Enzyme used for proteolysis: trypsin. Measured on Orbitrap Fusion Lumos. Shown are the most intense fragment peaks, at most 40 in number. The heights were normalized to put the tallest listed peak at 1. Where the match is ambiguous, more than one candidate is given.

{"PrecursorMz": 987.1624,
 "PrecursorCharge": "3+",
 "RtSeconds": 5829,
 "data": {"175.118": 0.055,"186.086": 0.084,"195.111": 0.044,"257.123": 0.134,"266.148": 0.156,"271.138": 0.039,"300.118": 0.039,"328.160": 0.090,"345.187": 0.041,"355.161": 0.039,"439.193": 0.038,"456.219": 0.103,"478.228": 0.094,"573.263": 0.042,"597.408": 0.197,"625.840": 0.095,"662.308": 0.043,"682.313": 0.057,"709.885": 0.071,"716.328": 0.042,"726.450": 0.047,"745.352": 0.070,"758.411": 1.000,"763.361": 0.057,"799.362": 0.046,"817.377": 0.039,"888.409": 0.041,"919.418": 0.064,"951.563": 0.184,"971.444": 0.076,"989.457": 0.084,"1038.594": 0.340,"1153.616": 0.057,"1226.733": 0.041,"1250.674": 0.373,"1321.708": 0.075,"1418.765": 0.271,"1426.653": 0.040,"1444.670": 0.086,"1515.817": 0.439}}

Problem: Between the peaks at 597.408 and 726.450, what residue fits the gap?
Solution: The observed gap, 129.042, agrees with the residue mass of glutamate (E), 129.043.

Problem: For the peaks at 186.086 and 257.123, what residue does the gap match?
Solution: The separation is 71.037, consistent with alanine (A) at residue mass 71.037.

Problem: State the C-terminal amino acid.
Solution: Arginine, R.

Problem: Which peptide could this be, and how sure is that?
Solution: GQAAQPEPSTGFTATPPAPDSPQEPLVLR (0.99)

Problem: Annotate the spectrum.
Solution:
175.12,y1
186.09,b2
195.11,internal PP
257.12,b3
266.15,internal PPA
271.14,internal QAA
300.12,internal PDS
328.16,b4
355.16,internal QPE
439.19,b5-NH3
456.22,b5
478.23,internal PPAPD
597.41,y5
625.84,y11++
682.31,b7
709.89,y13++
726.45,y6
758.41,y14++
951.56,y8
1038.59,y9
1153.62,y10
1250.67,y11
1321.71,y12
1418.77,y13
1426.65,b15-H2O
1444.67,b15
1515.82,y14

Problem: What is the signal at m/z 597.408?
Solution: The annotation at m/z 597.408 is y5, which stands for the last 5 residues (PLVLR), charge 1+.

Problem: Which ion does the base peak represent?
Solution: m/z: 758.411 | Ion: y14++ | Description: the last 14 residues (PPAPDSPQEPLVLR), charge 2+